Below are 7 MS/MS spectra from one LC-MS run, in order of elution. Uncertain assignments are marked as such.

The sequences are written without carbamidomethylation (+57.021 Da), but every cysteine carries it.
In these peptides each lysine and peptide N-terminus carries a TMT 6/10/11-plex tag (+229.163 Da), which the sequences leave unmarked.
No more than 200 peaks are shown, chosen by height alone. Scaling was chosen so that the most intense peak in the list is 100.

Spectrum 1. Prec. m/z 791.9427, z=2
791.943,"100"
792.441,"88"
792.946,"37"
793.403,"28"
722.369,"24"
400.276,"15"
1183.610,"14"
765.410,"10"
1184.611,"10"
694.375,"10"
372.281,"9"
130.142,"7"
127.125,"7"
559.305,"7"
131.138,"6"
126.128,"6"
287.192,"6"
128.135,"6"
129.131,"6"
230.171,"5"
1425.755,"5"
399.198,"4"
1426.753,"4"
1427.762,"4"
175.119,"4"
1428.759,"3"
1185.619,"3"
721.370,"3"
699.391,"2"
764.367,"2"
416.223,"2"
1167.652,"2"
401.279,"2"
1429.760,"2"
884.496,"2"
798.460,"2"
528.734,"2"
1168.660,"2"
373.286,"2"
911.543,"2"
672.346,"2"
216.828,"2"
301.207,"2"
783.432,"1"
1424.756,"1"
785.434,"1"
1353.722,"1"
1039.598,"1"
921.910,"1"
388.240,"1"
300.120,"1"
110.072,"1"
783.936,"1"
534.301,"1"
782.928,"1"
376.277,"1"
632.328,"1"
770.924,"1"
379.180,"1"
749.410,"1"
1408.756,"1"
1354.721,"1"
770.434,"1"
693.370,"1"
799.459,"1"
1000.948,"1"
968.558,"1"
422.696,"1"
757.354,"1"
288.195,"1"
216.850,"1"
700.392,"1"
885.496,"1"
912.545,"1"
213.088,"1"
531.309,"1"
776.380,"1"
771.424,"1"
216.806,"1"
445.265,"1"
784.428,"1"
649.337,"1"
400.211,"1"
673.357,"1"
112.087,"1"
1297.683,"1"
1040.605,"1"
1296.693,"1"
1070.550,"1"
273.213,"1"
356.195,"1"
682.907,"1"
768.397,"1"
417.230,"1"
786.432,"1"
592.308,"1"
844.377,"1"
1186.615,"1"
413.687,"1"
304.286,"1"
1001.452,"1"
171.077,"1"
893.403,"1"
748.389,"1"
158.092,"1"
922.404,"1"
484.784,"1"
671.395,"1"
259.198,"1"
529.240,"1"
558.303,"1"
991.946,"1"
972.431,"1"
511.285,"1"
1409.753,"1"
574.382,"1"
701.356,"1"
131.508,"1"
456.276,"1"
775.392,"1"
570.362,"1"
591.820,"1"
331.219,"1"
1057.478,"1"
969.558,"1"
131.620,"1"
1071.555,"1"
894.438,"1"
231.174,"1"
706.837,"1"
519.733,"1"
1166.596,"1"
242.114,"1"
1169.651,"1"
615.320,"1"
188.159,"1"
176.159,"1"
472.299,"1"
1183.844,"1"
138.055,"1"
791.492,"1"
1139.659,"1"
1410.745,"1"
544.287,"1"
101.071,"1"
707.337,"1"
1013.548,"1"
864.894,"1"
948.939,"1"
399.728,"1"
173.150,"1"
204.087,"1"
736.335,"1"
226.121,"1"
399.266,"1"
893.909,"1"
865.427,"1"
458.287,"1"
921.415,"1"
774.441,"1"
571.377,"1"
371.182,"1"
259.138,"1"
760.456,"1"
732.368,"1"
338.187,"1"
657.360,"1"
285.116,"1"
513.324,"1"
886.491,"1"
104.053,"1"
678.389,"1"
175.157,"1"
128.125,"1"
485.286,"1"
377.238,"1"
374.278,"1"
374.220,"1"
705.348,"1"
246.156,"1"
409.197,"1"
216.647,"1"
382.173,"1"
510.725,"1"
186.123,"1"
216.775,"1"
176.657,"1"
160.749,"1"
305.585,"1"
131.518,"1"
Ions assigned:
175.119,y(1) +R
246.156,y(2) +A
416.223,y(4) +P(+15.99)G
544.287,y(5) +Q
615.320,y(6) +A
672.346,y(7) +G
785.434,y(8) +L
884.496,y(9) +V
1013.548,y(10) +E
1070.550,y(11) +G
1183.610,y(12) +P(+15.99)
592.308,y(12)++
1296.693,y(13) +I
287.192,b(1) +G
400.276,b(2) +I
513.324,b(3) +P(+15.99)
699.391,b(5) +GE
798.460,b(6) +V
911.543,b(7) +L
968.558,b(8) +G
1039.598,b(9) +A
1167.652,b(10) +Q
1408.756,b(13) +P(+15.99)GA
158.092,y(1)-NH3
399.198,y(4)-NH3
768.397,y(8)-NH3
1166.596,y(12)-NH3
259.198,a(1)
372.281,a(2)
671.395,a(5)
1139.659,a(10)
782.928,precursor-H2O++
783.432,precursor-NH3++
791.943,precursor++
171.077,internal P(+15.99)G
242.114,internal QP(+15.99)
300.120,internal P(+15.99)GE
101.071,immonium Q
112.087,immonium R-NH3
230.171,whole tag
126.128,reporter ion
127.125,reporter ion
128.125,reporter ion
128.135,reporter ion
129.131,reporter ion
130.142,reporter ion
131.138,reporter ion
231.174,whole tag isotope
288.195,b(1) isotope
373.286,a(2) isotope
401.279,b(2) isotope
700.392,b(5) isotope
783.936,precursor-NH3++ isotope
786.432,y(8) isotope
792.441,precursor++ isotope
792.946,precursor++ 2nd isotope
799.459,b(6) isotope
885.496,y(9) isotope
886.491,y(9) 2nd isotope
912.545,b(7) isotope
969.558,b(8) isotope
1040.605,b(9) isotope
1071.555,y(11) isotope
1168.660,b(10) isotope
1184.611,y(12) isotope
1185.619,y(12) 2nd isotope
1186.615,y(12) 3rd isotope
1409.753,b(13) isotope
1410.745,b(13) 2nd isotope
Match: GIP(+15.99)GEVLGAQP(+15.99)GAR
P(correct): 75%
Other possibilities: none of these - 25%
Measured neutral mass: 1581.871 Da

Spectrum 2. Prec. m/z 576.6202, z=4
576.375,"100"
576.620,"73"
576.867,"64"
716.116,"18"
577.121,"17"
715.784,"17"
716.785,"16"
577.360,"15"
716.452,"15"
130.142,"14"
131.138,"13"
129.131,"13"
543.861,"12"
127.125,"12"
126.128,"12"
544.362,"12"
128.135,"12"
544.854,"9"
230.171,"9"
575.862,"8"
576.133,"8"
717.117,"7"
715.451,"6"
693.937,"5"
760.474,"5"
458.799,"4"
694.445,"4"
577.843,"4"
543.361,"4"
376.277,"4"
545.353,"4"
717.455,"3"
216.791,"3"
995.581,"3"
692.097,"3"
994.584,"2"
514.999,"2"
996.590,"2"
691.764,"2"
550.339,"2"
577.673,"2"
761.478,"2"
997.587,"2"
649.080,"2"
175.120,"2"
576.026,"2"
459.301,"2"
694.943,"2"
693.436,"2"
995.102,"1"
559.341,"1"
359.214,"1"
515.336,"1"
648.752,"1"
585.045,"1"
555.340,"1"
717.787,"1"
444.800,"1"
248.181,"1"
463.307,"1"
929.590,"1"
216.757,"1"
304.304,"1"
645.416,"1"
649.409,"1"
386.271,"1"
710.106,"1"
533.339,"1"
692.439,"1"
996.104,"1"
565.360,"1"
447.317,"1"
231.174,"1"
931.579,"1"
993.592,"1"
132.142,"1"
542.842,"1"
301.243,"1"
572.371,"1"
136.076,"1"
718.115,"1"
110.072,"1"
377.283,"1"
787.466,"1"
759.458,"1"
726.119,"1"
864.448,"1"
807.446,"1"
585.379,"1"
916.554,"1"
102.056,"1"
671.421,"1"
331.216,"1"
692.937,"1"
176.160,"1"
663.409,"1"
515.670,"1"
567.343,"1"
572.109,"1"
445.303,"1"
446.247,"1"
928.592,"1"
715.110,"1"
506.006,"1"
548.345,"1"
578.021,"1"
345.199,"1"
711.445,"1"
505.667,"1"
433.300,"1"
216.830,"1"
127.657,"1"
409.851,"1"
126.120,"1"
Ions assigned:
376.277,y(1) +K
463.307,y(2) +S
550.339,y(3) +S
760.474,y(5) +PL
645.416,y(8)++ +ATK
693.937,y(9)++ +P
648.752,y(12)+++ +SLK
359.214,b(1) +E
446.247,b(2) +S
458.799,b(4)++ +LK
542.842,b(6)++ +PA
514.999,b(8)+++ +TK
585.045,b(10)+++ +PL
331.216,a(1)
572.109,precursor-NH3++++
102.056,immonium E
230.171,whole tag
126.120,reporter ion
126.128,reporter ion
127.125,reporter ion
128.135,reporter ion
129.131,reporter ion
130.142,reporter ion
131.138,reporter ion
132.142,reporter ion isotope
231.174,whole tag isotope
377.283,y(1) isotope
459.301,b(4)++ isotope
515.336,b(8)+++ isotope
515.670,b(8)+++ 2nd isotope
585.379,b(10)+++ isotope
694.445,y(9)++ isotope
694.943,y(9)++ 2nd isotope
761.478,y(5) isotope
Match: ESLKPATKPLSSK picked at isotope +1
P(correct): 99%
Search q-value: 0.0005
Measured neutral mass: 2302.452 Da (M+1 peak)

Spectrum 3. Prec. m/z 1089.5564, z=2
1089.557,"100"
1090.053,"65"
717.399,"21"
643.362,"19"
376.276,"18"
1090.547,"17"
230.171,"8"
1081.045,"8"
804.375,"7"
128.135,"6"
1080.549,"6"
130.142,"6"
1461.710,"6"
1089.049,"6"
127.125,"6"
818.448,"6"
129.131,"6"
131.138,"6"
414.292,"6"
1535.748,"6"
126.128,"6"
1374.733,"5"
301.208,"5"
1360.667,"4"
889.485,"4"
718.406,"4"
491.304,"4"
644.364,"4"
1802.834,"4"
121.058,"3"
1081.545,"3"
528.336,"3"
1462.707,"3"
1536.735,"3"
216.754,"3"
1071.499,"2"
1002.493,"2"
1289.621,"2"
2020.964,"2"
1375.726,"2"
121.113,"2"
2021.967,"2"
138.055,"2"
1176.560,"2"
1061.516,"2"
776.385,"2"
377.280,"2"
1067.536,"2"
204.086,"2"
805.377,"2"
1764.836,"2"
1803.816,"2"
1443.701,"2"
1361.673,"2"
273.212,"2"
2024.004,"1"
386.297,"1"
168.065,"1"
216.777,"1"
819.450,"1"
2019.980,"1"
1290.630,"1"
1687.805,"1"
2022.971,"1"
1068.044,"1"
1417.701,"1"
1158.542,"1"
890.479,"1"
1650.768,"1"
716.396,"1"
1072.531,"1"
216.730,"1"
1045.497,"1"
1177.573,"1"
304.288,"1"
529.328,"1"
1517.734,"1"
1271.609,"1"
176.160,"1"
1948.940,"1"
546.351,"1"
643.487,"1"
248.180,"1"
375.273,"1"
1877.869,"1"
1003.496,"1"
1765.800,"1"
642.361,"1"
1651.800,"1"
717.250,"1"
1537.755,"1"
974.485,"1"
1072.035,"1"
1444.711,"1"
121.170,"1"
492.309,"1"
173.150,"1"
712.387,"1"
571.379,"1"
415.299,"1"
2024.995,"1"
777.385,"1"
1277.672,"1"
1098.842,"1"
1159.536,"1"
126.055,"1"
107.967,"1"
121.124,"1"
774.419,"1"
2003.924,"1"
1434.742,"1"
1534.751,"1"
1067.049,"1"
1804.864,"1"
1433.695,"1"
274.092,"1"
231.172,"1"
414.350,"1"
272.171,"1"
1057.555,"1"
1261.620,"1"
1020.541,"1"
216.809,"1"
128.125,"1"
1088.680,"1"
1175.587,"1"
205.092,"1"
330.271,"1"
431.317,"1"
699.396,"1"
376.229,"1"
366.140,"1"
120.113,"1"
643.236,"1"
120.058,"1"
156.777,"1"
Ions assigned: none made
Match: no peptide assigned
Measured neutral mass: 2177.098 Da

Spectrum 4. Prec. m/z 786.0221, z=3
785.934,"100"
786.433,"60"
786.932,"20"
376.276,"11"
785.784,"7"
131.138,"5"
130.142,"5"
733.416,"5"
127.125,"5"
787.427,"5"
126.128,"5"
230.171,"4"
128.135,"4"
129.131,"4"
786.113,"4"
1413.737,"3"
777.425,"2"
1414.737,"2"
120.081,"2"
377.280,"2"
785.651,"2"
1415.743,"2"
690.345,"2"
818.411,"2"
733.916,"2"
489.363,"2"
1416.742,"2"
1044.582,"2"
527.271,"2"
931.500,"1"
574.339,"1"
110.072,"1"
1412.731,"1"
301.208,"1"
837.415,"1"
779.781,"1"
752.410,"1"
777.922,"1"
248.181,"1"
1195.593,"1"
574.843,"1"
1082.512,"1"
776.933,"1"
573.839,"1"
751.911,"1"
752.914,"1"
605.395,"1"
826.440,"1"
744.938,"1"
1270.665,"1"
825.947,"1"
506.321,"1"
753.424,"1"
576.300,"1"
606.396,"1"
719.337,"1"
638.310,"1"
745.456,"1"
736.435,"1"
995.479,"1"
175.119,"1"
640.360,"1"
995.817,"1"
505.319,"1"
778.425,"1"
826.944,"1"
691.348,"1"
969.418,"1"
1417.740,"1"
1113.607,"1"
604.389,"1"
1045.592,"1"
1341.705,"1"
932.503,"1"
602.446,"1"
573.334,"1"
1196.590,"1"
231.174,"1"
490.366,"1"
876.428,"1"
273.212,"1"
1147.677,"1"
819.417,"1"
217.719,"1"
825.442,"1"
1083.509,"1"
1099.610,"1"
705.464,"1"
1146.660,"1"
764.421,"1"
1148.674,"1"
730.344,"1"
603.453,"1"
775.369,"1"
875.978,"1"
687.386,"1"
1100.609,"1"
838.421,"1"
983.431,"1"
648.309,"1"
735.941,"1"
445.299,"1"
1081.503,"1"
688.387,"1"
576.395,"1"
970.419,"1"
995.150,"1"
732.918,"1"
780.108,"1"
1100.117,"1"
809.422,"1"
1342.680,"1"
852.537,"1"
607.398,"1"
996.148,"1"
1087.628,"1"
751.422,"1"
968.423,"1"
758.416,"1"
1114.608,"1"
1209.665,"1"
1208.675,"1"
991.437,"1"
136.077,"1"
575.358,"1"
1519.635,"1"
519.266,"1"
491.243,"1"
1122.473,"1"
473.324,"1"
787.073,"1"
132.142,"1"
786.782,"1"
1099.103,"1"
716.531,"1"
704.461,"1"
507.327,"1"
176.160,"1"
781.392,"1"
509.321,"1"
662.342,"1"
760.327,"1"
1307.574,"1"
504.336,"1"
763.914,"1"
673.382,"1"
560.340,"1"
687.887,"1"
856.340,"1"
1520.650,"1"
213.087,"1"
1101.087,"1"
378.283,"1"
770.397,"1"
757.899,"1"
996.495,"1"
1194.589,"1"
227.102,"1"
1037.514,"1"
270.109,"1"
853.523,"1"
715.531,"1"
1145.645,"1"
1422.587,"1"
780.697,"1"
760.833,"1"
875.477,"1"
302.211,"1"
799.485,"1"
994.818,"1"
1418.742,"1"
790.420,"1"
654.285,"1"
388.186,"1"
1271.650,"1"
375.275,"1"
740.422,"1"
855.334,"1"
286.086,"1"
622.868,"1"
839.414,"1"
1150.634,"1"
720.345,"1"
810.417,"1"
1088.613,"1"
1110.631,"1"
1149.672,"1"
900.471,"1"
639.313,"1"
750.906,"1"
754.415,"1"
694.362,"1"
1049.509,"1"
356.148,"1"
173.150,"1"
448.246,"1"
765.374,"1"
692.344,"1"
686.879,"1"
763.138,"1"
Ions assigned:
175.119,y(1) +R
491.243,y(4) +ANM
638.310,y(5) +F
775.369,y(6) +H
388.186,y(6)++
876.428,y(7) +T
991.437,y(8) +D
1122.473,y(9) +M
1307.574,y(12) +GGA
654.285,y(12)++
1422.587,y(13) +N(+0.98)
1519.635,y(14) +P
760.327,y(14)++
448.246,b(2) +MS
576.300,b(3) +Q
690.345,b(4) +N
837.415,b(5) +F
1049.509,b(7) +PN(+0.98)
809.422,a(5)
110.072,immonium H
120.081,immonium F
230.171,whole tag
126.128,reporter ion
127.125,reporter ion
128.135,reporter ion
129.131,reporter ion
130.142,reporter ion
131.138,reporter ion
132.142,reporter ion isotope
231.174,whole tag isotope
639.313,y(5) isotope
691.348,b(4) isotope
760.833,y(14)++ isotope
838.421,b(5) isotope
1520.650,y(14) isotope
Match: MSQNFPN(+0.98)GGAMDTHFANMR
P(correct): 85%
Other possibilities: none of these - 15%
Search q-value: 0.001
Measured neutral mass: 2355.044 Da

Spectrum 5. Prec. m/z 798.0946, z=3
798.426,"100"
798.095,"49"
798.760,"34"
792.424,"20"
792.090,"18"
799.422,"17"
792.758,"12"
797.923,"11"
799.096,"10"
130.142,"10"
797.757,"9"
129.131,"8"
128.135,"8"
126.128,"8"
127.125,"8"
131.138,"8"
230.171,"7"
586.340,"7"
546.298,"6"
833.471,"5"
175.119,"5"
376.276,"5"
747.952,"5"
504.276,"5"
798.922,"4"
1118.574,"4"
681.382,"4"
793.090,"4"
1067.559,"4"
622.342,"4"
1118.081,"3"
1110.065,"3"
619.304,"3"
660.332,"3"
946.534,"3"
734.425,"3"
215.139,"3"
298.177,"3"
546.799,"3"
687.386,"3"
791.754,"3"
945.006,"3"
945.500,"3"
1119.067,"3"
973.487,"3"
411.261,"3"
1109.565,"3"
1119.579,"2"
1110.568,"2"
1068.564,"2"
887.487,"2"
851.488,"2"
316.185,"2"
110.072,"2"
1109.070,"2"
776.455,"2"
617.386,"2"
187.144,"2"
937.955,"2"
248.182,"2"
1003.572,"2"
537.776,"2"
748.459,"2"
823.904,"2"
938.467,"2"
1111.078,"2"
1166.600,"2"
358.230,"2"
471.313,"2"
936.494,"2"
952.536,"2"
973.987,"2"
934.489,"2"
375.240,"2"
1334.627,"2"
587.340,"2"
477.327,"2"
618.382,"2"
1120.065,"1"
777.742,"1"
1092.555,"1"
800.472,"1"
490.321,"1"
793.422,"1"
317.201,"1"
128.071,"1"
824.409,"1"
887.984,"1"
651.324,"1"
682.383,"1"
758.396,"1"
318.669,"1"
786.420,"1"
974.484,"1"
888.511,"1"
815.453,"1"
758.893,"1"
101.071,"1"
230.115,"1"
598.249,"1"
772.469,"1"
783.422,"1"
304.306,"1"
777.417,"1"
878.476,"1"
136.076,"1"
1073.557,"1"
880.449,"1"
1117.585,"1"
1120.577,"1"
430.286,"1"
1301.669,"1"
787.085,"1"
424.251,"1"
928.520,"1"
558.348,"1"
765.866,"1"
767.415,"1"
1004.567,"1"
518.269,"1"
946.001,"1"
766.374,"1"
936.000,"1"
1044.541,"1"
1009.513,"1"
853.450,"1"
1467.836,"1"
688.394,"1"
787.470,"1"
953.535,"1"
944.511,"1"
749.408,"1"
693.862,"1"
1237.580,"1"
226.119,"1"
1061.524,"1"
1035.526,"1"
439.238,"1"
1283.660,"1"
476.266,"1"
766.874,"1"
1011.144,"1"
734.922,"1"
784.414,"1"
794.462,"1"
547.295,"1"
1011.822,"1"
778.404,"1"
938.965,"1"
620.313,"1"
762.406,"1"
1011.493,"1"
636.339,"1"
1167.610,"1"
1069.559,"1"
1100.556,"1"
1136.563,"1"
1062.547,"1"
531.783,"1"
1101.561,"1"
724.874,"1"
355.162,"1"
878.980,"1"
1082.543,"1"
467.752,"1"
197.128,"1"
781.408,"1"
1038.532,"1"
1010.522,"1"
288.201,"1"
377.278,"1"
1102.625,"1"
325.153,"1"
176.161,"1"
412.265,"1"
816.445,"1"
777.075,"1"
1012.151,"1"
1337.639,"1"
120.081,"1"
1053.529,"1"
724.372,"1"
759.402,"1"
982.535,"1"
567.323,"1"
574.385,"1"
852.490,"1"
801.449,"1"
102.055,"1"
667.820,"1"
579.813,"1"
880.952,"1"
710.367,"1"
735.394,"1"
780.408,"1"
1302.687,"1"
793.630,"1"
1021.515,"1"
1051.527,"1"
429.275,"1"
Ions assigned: none made
Match: unidentified
Measured neutral mass: 2391.262 Da

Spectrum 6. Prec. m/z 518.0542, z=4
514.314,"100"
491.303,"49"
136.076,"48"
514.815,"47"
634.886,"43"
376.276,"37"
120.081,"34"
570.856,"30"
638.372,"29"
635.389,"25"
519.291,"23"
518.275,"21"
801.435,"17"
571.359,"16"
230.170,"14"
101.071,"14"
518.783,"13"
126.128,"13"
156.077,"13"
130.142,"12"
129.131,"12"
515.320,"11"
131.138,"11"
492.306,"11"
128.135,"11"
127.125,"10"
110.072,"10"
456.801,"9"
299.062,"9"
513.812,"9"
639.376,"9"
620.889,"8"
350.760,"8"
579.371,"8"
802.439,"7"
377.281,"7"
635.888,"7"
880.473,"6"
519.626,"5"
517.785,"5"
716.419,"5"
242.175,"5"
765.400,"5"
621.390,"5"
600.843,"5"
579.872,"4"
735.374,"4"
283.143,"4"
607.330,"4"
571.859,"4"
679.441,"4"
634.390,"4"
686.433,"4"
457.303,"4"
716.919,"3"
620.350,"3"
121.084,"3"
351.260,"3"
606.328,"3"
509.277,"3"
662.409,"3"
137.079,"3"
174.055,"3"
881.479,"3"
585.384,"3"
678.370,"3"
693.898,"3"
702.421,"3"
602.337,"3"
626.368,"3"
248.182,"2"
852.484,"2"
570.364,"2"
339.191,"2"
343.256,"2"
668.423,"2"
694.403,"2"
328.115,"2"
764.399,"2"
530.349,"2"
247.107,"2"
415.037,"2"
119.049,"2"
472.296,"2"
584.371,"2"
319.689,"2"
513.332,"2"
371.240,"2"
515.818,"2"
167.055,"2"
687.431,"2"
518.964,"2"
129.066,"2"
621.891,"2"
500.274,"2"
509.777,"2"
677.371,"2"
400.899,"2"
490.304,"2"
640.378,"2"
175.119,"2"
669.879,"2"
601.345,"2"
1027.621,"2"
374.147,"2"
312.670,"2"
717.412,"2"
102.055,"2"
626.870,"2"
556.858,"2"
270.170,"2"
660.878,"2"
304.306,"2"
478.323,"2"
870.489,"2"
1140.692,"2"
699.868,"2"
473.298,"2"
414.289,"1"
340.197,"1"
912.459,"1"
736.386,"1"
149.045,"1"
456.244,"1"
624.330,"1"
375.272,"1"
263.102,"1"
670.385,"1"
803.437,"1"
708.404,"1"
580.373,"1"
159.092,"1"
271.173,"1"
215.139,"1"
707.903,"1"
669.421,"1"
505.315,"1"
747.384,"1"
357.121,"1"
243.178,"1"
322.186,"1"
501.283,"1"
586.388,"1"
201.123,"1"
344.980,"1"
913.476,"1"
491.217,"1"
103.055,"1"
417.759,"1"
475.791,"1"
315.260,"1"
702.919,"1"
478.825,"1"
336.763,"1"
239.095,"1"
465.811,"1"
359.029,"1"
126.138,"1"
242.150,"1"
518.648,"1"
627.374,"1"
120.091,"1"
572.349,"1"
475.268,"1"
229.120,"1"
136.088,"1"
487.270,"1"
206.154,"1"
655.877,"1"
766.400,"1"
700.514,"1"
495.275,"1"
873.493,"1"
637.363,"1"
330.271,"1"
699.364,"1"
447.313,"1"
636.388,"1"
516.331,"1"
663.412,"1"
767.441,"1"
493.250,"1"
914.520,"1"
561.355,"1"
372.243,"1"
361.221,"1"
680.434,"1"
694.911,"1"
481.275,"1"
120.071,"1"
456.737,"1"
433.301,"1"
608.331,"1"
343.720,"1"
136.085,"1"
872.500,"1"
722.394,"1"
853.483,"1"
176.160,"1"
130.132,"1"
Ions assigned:
376.276,y(1) +K
491.303,y(2) +D
638.372,y(3) +F
319.689,y(3)++
801.435,y(4) +Y
343.256,b(1) +L
700.514,b(2) +K
350.760,b(2)++
456.801,b(4)++ +PD
1027.621,b(5) +D
514.314,b(5)++
570.856,b(6)++ +I
634.886,b(7)++ +Q
716.419,b(8)++ +Y
456.244,y(5)-H2O++
456.737,y(5)-NH3++
626.368,b(7)-NH3++
707.903,b(8)-NH3++
315.260,a(1)
201.123,internal DI-CO
229.120,internal DI
242.150,internal IQ
263.102,internal FD
328.115,internal PDD
101.071,immonium Q
120.081,immonium F
136.076,immonium Y
230.170,whole tag
126.128,reporter ion
127.125,reporter ion
128.135,reporter ion
129.131,reporter ion
130.132,reporter ion
130.142,reporter ion
131.138,reporter ion
121.084,immonium F isotope
137.079,immonium Y isotope
351.260,b(2)++ isotope
377.281,y(1) isotope
457.303,b(4)++ isotope
492.306,y(2) isotope
514.815,b(5)++ isotope
515.320,b(5)++ 2nd isotope
515.818,b(5)++ 3rd isotope
571.359,b(6)++ isotope
571.859,b(6)++ 2nd isotope
626.870,b(7)-NH3++ isotope
627.374,b(7)-NH3++ 2nd isotope
635.389,b(7)++ isotope
635.888,b(7)++ 2nd isotope
636.388,b(7)++ 3rd isotope
639.376,y(3) isotope
640.378,y(3) 2nd isotope
708.404,b(8)-NH3++ isotope
716.919,b(8)++ isotope
802.439,y(4) isotope
803.437,y(4) 2nd isotope
Match: LKPDDIQYFDK
P(correct): 99%
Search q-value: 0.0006
Measured neutral mass: 2068.188 Da

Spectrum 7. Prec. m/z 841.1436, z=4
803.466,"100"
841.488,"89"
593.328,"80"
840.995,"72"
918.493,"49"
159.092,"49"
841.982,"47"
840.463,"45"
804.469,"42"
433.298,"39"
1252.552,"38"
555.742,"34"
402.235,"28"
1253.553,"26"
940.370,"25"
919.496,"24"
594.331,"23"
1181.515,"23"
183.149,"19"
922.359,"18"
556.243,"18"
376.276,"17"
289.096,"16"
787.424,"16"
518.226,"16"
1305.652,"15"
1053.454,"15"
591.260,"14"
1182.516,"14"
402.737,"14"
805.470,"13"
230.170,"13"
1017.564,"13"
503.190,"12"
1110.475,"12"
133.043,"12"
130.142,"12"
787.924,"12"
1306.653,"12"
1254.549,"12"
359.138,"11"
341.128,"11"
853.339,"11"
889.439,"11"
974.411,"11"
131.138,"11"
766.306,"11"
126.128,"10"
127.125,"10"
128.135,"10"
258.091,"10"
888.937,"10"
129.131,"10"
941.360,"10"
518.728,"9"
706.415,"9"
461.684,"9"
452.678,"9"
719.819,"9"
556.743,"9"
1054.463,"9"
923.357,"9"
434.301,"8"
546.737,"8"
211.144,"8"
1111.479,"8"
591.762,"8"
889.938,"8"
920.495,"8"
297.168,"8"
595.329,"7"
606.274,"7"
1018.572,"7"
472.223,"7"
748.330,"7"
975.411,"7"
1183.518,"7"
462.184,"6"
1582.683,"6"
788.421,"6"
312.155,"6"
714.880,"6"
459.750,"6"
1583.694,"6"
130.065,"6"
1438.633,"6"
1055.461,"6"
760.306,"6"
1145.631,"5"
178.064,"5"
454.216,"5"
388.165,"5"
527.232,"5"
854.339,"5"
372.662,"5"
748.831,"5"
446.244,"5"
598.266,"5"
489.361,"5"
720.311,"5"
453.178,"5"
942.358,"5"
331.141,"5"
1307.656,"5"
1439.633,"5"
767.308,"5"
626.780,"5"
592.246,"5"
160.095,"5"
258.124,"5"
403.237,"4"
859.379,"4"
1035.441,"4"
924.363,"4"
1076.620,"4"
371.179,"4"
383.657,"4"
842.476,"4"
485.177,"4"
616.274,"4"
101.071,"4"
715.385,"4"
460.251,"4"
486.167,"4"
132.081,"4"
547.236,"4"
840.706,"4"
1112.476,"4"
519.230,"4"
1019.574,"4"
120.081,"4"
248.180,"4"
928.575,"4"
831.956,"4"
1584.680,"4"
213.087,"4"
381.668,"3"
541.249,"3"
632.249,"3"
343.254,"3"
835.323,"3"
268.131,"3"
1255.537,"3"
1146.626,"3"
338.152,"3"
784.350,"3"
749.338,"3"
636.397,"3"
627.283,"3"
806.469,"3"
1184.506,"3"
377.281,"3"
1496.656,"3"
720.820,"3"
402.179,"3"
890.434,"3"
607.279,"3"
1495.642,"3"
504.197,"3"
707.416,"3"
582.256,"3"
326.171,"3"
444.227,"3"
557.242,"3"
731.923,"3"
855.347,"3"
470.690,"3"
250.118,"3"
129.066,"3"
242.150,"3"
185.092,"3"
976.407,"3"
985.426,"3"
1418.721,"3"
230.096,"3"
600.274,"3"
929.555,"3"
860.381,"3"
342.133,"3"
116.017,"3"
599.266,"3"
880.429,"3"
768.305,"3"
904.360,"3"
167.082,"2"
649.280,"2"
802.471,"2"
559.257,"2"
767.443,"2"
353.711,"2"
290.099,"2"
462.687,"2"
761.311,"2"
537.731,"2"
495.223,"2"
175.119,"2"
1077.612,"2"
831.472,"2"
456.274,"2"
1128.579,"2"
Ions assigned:
376.276,y(1) +K
433.298,y(2) +G
593.328,y(3) +C
297.168,y(3)++
706.415,y(4) +I
353.711,y(4)++
803.466,y(5) +P
402.235,y(5)++
918.493,y(6) +D
459.750,y(6)++
1017.564,y(7) +V
1305.652,y(9) +CQ
888.937,y(13)++
446.244,b(2) +SE
606.274,b(3) +C
766.306,b(4) +C
853.339,b(5) +S
940.370,b(6) +S
1053.454,b(7) +L
1110.475,b(8) +G
1181.515,b(9) +A
1252.552,b(10) +A
1438.633,b(11) +W
1495.642,b(12) +G
1582.683,b(13) +S
880.429,y(13)-NH3++
835.323,b(5)-H2O
922.359,b(6)-H2O
1035.441,b(7)-H2O
129.066,internal GA
167.082,internal SP-H2O
183.149,internal PI-CO
185.092,internal SP
211.144,internal PI
213.087,internal DP
230.096,internal PC-CO
242.150,internal LGA
258.091,internal PC
258.124,internal AW
289.096,internal CQ
312.155,internal VDP
326.171,internal DPI
331.141,internal WGS
341.128,internal PCT-H2O
359.138,internal PCT
388.165,internal CQV
402.179,internal ICQ
472.223,internal PCTI
503.190,internal CQVD
632.249,internal PCTIC
101.071,immonium Q
133.043,immonium C(cam)
159.092,immonium W
230.170,whole tag
126.128,reporter ion
127.125,reporter ion
128.135,reporter ion
129.131,reporter ion
130.142,reporter ion
131.138,reporter ion
160.095,immonium W isotope
290.099,internal CQ isotope
342.133,internal PCT-H2O isotope
377.281,y(1) isotope
402.737,y(5)++ isotope
403.237,y(5)++ 2nd isotope
434.301,y(2) isotope
460.251,y(6)++ isotope
504.197,internal CQVD isotope
594.331,y(3) isotope
607.279,b(3) isotope
707.416,y(4) isotope
767.308,b(4) isotope
804.469,y(5) isotope
805.470,y(5) 2nd isotope
806.469,y(5) 3rd isotope
854.339,b(5) isotope
855.347,b(5) 2nd isotope
889.439,y(13)++ isotope
889.938,y(13)++ 2nd isotope
890.434,y(13)++ 3rd isotope
919.496,y(6) isotope
920.495,y(6) 2nd isotope
923.357,b(6)-H2O isotope
924.363,b(6)-H2O 2nd isotope
1018.572,y(7) isotope
1019.574,y(7) 2nd isotope
1054.463,b(7) isotope
1055.461,b(7) 2nd isotope
1111.479,b(8) isotope
1112.476,b(8) 2nd isotope
1182.516,b(9) isotope
1183.518,b(9) 2nd isotope
1253.553,b(10) isotope
1254.549,b(10) 2nd isotope
1306.653,y(9) isotope
1307.656,y(9) 2nd isotope
1439.633,b(11) isotope
1496.656,b(12) isotope
1583.694,b(13) isotope
Match: SECCSSLGAAWGSPCTICQVDPICGK picked at isotope +3
P(correct): 99%
Measured neutral mass: 3360.545 Da (M+3 peak)

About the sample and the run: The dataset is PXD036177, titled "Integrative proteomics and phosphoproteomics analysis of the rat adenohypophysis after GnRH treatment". Sample organism: Rattus norvegicus. The study asks how gonadotropin-releasing hormone (GnRH) stimulation changes protein abundance and protein phosphorylation in the rat adenohypophysis, in relation to FSH synthesis and secretion. Male rats received a GnRH analog (gonadorelin) or served as negative controls, three pooled replicates per group. Samples were TMT-labelled, combined, fractionated by high-pH HPLC and analysed for the proteome and an IMAC-enriched phosphoproteome. Sample conditions: material: adenohypophysis; multiplexed conditions: negative control and GnRH (gonadorelin) treated. The sample was digested using trypsin. Fragment spectra were generated by HCD and measured on Q Exactive HF.